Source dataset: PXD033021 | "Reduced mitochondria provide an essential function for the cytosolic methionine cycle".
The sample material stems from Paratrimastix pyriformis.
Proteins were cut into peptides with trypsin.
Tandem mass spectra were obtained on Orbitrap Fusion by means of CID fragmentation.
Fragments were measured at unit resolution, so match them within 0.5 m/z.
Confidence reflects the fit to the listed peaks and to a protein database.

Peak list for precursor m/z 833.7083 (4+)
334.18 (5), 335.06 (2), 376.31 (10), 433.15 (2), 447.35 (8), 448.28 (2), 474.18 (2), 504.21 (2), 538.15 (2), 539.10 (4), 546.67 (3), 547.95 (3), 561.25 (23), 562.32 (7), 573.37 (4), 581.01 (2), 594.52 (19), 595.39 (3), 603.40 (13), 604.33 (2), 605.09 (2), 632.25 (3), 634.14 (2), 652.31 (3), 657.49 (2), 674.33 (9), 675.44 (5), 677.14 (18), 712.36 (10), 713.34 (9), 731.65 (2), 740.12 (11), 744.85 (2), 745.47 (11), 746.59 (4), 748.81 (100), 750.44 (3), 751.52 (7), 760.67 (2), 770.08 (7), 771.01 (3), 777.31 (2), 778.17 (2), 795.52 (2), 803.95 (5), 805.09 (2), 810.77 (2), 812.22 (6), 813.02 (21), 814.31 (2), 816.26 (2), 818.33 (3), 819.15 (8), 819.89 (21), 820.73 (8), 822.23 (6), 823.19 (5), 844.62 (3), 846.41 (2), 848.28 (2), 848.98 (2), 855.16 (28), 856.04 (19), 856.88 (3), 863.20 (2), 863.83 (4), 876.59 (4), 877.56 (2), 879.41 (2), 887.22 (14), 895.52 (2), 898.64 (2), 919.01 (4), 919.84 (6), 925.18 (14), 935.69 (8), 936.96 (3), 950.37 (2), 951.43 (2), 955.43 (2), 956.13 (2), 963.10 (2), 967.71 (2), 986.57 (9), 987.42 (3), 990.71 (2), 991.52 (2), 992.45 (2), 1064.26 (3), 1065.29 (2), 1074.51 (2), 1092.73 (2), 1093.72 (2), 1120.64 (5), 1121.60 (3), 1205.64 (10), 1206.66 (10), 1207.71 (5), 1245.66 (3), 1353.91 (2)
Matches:
1. (+229.16)-MLVGM(+15.99)VDTIFADVAQPNQAQIVAINAK(+229.16), high, 85%
2. (+229.16)-M(+15.99)LVGMVDTIFADVAQPNQAQIVAINAK(+229.16), very low, 10%
PTMs: a TMT 6/10/11-plex tag on the N-terminus, oxidation on M5 and a TMT 6/10/11-plex tag on K27 | Theoretical neutral mass: 3330.8086 Da | Precursor error: -1.3 ppm | Intensity explained: 50% | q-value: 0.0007 | Source protein: rRNA 2'-O-methyltransferase fibrillarin (PAPYR_3237, A0ABQ8UQ75) | Location: 215-241 | Order not fixed by the main ion series: M1-V3, G4-V6, D7-T8, D12-V13, P16-I21
What each peak is for the leading candidate:
mz,ion
748.81,y12^2
855.16,b14^2
561.25,y3
819.89,b13^2
677.14,b10^2
603.40,b9^2
745.47,y5
1205.64,b9
712.36,b11^2
1206.66,b9 13C
376.31,y1
674.33,y4
447.35,y2
562.32,y3 13C
675.44,y4 13C
1120.64,y19^2
919.01,b15^2
876.59,b6
573.37,b3
746.59,y5 13C
1064.26,y18^2
844.62,y6
990.71,y17^2
877.56,b6 13C
448.28,y2 13C